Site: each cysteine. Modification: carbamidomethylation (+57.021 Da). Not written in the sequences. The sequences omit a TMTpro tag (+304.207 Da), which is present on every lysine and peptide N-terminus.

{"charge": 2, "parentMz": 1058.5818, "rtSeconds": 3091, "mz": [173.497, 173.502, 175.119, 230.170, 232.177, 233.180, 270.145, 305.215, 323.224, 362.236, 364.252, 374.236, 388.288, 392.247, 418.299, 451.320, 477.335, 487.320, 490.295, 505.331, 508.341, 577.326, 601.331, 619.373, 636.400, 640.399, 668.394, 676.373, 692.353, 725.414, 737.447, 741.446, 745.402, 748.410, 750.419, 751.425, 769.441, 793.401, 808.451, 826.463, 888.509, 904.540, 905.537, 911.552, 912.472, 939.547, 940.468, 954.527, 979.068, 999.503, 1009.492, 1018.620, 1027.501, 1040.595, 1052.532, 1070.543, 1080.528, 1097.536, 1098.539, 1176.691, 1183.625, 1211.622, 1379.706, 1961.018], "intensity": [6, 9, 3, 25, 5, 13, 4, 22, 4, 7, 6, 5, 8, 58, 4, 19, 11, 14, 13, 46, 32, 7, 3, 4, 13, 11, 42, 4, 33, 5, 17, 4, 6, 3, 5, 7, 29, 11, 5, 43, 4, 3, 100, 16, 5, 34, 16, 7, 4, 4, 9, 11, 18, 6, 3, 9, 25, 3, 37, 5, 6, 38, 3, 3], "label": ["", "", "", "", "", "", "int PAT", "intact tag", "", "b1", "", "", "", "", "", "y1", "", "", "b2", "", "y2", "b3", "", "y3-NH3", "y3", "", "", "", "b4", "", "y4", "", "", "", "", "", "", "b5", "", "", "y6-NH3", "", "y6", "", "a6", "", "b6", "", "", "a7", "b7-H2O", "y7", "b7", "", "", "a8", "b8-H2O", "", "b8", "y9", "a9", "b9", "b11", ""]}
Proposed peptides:
#1 GQSDTFSAIPATQGK (prob. 0.99)
Modifications: only the fixed ones | Monoisotopic mass: 2115.1457 Da | Share of listed intensity explained: 50% | Backbone bonds with an ion: 13 of 14 | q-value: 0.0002 | Order taken from the database: P10-A11

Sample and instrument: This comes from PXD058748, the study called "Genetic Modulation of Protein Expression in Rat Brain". Organism of origin: Rattus norvegicus. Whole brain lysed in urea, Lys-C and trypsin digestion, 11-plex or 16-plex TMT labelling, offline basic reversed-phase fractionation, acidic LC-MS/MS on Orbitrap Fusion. Sample conditions: material: whole brain. Digested with trypsin. Acquisition: HCD on Orbitrap Fusion.